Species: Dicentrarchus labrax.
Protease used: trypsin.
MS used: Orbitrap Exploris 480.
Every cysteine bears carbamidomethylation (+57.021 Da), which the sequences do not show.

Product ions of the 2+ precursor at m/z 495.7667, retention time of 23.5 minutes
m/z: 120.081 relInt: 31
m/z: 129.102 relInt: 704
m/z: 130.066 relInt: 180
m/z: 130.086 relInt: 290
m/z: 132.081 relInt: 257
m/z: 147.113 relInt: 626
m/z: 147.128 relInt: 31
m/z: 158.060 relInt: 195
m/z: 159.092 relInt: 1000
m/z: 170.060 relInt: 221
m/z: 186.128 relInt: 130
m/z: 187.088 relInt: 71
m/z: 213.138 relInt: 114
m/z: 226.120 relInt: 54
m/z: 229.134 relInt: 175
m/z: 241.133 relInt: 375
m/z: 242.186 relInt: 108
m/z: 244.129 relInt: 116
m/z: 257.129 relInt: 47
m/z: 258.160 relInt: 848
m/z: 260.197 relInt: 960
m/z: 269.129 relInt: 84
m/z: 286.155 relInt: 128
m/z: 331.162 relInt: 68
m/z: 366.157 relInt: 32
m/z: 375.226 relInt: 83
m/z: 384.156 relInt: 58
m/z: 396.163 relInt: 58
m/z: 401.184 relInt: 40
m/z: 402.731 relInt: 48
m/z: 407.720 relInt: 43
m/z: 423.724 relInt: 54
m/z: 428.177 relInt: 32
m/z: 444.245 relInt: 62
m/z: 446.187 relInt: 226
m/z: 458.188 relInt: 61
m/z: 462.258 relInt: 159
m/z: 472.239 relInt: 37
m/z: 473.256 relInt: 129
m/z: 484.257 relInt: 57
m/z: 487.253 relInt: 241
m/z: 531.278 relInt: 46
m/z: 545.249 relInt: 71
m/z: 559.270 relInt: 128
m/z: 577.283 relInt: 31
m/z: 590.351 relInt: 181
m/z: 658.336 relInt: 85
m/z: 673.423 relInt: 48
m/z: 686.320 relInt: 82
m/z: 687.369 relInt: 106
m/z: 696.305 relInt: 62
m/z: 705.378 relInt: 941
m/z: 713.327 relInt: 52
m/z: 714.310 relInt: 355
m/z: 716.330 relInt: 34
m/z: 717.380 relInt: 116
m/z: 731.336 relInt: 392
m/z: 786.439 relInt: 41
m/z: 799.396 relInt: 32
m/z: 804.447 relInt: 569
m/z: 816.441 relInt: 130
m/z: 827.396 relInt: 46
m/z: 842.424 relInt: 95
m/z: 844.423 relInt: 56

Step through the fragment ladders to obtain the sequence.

Precursor m/z 495.7667 at 2+ works out to 989.519 Da neutral mass.

y-ion series, C-terminus onward, starting at 19.018 (water plus a proton):
y1 147.113: +128.095 = K
y2 260.197: +113.084 = L/I
y3 375.226: +115.029 = D
y4 462.258: +87.032 = S
y5 590.351: +128.093 = K
y6 705.378: +115.027 = D
y7 804.447: +99.069 = V
What is left from the last y ion to MH+: 186.08 = W

Series: b; read from: N-terminus; start: a proton (1.007):
b2 286.155: +285.148 = maybe E + R, or V + W; order not shown
b3 401.184: +115.029 = D
b? 731.336: +330.152 = a stretch that the mass alone does not identify
b? 844.423: +113.087 = L/I
Step from the final b ion to the whole peptide (MH+ - H2O): 128.09 = K

Answer: the peptide is WVDKSDLK, with calculated mass 989.518 Da. The mass differences alone cannot distinguish L from I.

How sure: very high
Peaks accounted for: 129.10 y1-H2O, 130.09 y1-NH3, 147.11 y1, 159.09 imm(W), 242.19 y2-H2O, 244.13 internal-DK, 258.16 a2, 260.20 y2, 286.16 b2, 331.16 internal-DKS, 375.23 y3, 401.18 b3, 402.73 y7(2+), 444.25 y4-H2O, 446.19 internal-DKSD, 462.26 y4, 487.25 precursor-NH3(2+), 590.35 y5, 687.37 y6-H2O, 705.38 y6, 713.33 b6-H2O, 714.31 b6-NH3, 731.34 b6, 786.44 y7-H2O, 804.45 y7, 827.40 b7-NH3, 844.42 b7